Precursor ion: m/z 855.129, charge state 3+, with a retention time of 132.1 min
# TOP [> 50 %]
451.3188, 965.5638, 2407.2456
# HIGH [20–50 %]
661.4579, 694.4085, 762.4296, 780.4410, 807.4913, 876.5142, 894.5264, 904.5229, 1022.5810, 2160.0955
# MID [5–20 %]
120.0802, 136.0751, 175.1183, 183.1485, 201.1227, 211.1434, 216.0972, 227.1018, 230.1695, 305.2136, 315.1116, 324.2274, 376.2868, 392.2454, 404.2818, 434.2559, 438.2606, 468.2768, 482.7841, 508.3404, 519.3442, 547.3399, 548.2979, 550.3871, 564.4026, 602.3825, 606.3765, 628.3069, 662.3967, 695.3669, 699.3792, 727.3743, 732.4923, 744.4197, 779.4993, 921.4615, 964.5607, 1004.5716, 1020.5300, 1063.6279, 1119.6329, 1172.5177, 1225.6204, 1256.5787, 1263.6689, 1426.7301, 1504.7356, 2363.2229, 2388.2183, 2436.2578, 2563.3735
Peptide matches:
1. (tmtpro)-VPTTGIIEYPFDLENIIFR and a sodium ion in place of a proton (+21.982 Da), position not fixed by the fragments (prob. 0.40)
Peaks accounted for:
175.1183	y(1)
662.3967	y(5)
904.5229	y(7)
1263.6689	y(10)
1426.7301	y(11)
2160.0955	y(18)
404.2818	b(1)
602.3825	b(3)
1119.6329	b(8)-H2O
376.2868	a(1)
2563.3735	prec
120.0802	imm. F
136.0751	imm. Y
305.2136	cleaved tag

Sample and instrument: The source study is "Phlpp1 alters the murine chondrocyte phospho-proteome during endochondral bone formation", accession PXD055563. The specimen is from Mus musculus. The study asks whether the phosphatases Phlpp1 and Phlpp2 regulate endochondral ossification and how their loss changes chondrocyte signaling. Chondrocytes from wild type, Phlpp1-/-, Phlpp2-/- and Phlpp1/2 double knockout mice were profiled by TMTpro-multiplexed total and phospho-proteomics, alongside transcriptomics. Sample details: material: chondrocytes; extract: total protein (unenriched); fraction: 12. Protease used: trypsin. Instrument = Orbitrap Fusion Lumos.